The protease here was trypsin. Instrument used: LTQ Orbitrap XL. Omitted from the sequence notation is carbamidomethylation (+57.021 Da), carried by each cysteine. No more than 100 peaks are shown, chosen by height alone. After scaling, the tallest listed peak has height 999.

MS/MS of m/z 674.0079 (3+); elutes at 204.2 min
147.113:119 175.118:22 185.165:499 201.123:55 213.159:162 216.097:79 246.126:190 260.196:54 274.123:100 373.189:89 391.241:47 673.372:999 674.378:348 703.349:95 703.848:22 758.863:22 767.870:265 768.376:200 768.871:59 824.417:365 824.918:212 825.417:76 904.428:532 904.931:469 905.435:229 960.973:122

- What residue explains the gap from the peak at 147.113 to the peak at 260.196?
  The interval measures 113.083 and matches leucine or isoleucine (L/I), residue mass 113.084.

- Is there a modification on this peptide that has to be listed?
  Yes. Present: deamidation on Q5.

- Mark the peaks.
  y1 +K at 147.11; y2 +L at 260.20; y3 +M at 391.24; y12^2 at 703.35; y13^2 +Q(deam) at 767.87; y14^2 +L at 824.42; y15^2 +C at 904.43; y16^2 +L at 960.97; b2 +VL at 213.16; b3 +C at 373.19; y13-H2O^2 at 758.86; a2 at 185.17; internal LC-CO at 246.13; internal LC at 274.12; y12^2 13C at 703.85; y13^2 13C at 768.38; y13^2 13C2 at 768.87; y14^2 13C at 824.92; y14^2 13C2 at 825.42; y15^2 13C at 904.93; y15^2 13C2 at 905.44

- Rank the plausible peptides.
  VLCLQ(deam)EDSADRVIEMLK
Posterior probability: 0.98